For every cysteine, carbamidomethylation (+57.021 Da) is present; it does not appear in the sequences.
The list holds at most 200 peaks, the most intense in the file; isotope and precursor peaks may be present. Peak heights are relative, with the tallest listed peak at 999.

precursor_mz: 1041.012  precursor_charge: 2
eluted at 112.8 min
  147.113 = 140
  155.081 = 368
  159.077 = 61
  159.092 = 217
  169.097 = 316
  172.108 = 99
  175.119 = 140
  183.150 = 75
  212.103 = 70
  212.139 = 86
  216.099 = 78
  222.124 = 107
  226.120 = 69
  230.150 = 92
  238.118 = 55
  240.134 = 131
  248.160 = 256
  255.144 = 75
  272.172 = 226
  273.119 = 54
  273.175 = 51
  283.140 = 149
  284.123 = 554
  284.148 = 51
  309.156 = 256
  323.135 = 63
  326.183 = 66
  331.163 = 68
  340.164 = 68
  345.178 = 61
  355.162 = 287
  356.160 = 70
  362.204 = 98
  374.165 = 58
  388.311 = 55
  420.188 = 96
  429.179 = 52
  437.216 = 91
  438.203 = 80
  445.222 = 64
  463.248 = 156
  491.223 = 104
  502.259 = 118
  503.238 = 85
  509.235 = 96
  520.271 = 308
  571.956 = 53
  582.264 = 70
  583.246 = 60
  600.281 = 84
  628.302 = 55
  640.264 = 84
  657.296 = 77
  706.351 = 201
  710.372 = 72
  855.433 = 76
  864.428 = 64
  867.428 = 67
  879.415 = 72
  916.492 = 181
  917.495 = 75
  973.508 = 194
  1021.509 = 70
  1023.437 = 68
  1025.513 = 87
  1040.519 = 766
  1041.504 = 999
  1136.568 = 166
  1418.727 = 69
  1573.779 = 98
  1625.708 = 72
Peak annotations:
mz,ion
284.12,int PAD
155.08,int PG
169.10,b2
520.27,y5
355.16,b4
309.16,int PGPG
248.16,y2
159.09,imm(W)
706.35,y6
973.51,y9
916.49,y8
1136.57,y10
463.25,y4
283.14,int PGQ
147.11,y1
240.13,b3
502.26,y5-H2O
222.12,b3-H2O
491.22,b6-H2O
362.20,y3
509.24,b6
230.15,y2-H2O
437.22,int PGPGQ
212.14,a3
600.28,int PGPGQY
216.10,int TN
917.50,y8 M+1
212.10,int GPG
340.16,int GPGQ
345.18,y3-NH3
159.08,int GT
374.17,int GTNT
273.12,int GTN
Best match: APADPGPGPGQYGPLWGTNTK (confidence 99%)
PTMs: none | Formula: C94H137N25O29 | Calculated monoisotopic mass: 2080.0014 Da | Intensity explained: 54% | Bond coverage: 13 of 20 | Species: Chlamydomonas reinhardtii | Residues the ladder does not order: A1-P2, P5-G6, P7-Q11, P14-L15

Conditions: Biological source: Chlamydomonas reinhardtii. Sample conditions: strain: M32; genotype: wild type; material: isolated cilia. The digesting enzyme was trypsin. The measurements used Q Exactive HF as the mass spectrometer and HCD for fragmentation.